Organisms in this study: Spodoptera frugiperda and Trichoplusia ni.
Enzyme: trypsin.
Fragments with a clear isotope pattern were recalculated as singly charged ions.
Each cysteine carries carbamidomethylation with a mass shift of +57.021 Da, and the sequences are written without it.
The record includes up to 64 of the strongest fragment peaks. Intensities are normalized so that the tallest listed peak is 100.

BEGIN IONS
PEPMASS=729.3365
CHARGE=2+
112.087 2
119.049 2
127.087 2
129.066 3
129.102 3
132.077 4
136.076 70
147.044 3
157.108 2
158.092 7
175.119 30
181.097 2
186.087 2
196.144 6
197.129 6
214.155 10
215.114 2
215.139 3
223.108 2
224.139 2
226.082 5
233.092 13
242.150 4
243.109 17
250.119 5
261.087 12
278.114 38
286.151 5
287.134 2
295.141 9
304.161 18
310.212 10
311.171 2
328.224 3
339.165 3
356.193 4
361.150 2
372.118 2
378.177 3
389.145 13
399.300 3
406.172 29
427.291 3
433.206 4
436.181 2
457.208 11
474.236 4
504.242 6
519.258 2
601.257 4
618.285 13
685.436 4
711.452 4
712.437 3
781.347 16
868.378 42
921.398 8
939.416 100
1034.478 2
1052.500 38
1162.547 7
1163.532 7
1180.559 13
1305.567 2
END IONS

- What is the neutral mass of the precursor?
  Taking the proton mass 1.00728 off the m/z and then multiplying by 2 gives 1456.658 Da.

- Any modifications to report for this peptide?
  No reportable modification.

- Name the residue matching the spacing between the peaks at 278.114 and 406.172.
  For a gap of 128.058, the match is glutamine (Q), with residue mass 128.059.

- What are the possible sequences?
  {"YNQIASYNAEER": "99%"}

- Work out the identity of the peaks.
  112.09 is Imm-R-NH3; 136.08 is Imm-Y; 157.11 is y1-H2O+; 158.09 is y1-NH3+; 175.12 is y1+; 186.09 is int NA; 214.16 is int QI-CO; 215.11 is int NQ-CO; 242.15 is int QI; 243.11 is int NQ; 250.12 is a2+; 261.09 is b2-NH3+; 278.11 is b2+; 286.15 is y2-H2O+; 287.13 is y2-NH3+; 304.16 is y2+; 356.19 is int NQI; 378.18 is a3+; 389.15 is b3-NH3+; 406.17 is b3+; 433.21 is y3+; 436.18 is int ASYN; 504.24 is y4+; 519.26 is b4+; 601.26 is y5-NH3+; 618.29 is y5+; 781.35 is y6+; 868.38 is y7+; 921.40 is y8-H2O+; 939.42 is y8+; 1052.50 is y9+; 1162.55 is y10-H2O+; 1163.53 is y10-NH3+; 1180.56 is y10+

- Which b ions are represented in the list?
  b2, b3 and b4.

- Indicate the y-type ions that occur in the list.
  y1, y2, y3, y4, y5, y6, y7, y8, y9 and y10.

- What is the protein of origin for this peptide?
  Elongation factor 1-beta' (LOC118271654, A0A2H1WH12, Spodoptera frugiperda), residues 56 to 67.

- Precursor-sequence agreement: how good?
  The theoretical m/z is 729.3364, which gives an error of +0.1 ppm.